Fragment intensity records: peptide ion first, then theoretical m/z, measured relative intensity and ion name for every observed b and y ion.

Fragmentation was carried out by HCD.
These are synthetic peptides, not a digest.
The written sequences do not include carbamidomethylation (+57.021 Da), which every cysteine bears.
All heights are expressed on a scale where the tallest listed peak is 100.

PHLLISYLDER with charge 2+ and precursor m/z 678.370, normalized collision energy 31
175.119:11 "y1",
235.119:100 "b2",
304.162:38 "y2",
348.203:23 "b3",
419.188:2 "y3",
461.287:15 "b4",
532.273:4 "y4",
574.371:9 "b5",
629.843:31 "y10²⁺",
695.336:7 "y5",
782.368:31 "y6",
824.466:2 "b7",
895.452:32 "y7",
1008.536:50 "y8",
1052.578:5 "b9",
1121.620:60 "y9",
1258.679:2 "y10"

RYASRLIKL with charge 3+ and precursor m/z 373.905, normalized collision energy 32
132.102:26 "y1",
260.197:9 "y2",
317.675:100 "b5²⁺",
320.172:5 "b2",
373.281:2 "y3",
374.217:40 "b6²⁺",
391.209:7 "b3",
430.759:32 "b7²⁺",
478.241:8 "b4",
494.806:41 "b8²⁺",
747.426:2 "b6",
860.510:2 "b7"

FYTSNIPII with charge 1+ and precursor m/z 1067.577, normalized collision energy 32
245.186:15 "y2",
311.139:97 "b2",
342.239:100 "y3",
412.187:70 "b3",
455.323:14 "y4",
613.262:44 "b5",
726.346:56 "b6"

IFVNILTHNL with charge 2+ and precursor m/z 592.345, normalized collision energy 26
132.102:43 "y1",
261.160:89 "b2",
360.228:11 "b3",
383.204:17 "y3",
462.269:5 "y8²⁺",
474.271:17 "b4",
484.251:27 "y4",
526.798:4 "b9²⁺",
535.803:9 "y9²⁺",
587.355:10 "b5",
597.336:46 "y5",
710.420:20 "y6",
824.462:69 "y7",
923.531:100 "y8",
938.546:4 "b8",
1052.589:3 "b9",
1070.599:31 "y9"